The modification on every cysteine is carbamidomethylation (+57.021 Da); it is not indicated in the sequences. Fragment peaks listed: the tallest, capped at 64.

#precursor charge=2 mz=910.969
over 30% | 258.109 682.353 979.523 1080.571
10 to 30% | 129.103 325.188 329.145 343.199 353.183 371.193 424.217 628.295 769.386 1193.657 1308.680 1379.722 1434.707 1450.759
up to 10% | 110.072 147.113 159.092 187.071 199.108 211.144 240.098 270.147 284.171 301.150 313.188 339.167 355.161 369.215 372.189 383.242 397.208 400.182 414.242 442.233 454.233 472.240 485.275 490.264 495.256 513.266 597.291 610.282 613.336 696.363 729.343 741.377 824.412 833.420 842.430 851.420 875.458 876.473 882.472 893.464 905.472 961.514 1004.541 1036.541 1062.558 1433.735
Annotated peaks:
147.113 → y1
284.171 → y2
383.242 → y3
682.353 → y6
769.386 → y7
882.472 → y8
979.523 → y9
490.264 → y9^2+
1080.571 → y10
1193.657 → y11
1308.680 → y12
1379.722 → y13
1450.759 → y14
187.071 → b2
258.109 → b3
371.193 → b4
442.233 → b5
513.266 → b6
628.295 → b7
741.377 → b8
842.430 → b9
129.103 → y1-H2O
961.514 → y9-H2O
1062.558 → y10-H2O
1433.735 → y14-NH3
240.098 → b3-H2O
353.183 → b4-H2O
424.217 → b5-H2O
495.256 → b6-H2O
610.282 → b7-H2O
824.412 → b9-H2O
343.199 → a4
485.275 → a6
199.108 → int TP
211.144 → int PI
313.188 → int GAIA
597.291 → int PISPSD
110.072 → immonium H
Ranked matches:
* EGAIAADLTPISPSDVHK (confident)
PTMs: none
Chemical formula: C79H129N21O28
Calculated monoisotopic mass: 1819.9316 Da
Explained intensity: 74%
Bond coverage: 14 of 17
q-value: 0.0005
Taxon: Saccharomyces cerevisiae
Measured neutral mass: 1819.923 Da

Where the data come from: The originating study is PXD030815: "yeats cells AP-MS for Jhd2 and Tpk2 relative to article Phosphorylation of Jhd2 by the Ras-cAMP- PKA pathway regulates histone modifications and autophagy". Sample: Saccharomyces cerevisiae. Recorded for this sample: material: affinity-purified protein complexes from cell lysate; medium: YPD rich medium; time: grown to OD600 1.0; extract: anti-FLAG or IgG bead affinity purification, on-bead trypsin digest. The protein sample was treated with trypsin for digestion. MS instrument: Q Exactive HF | fragmentation: HCD.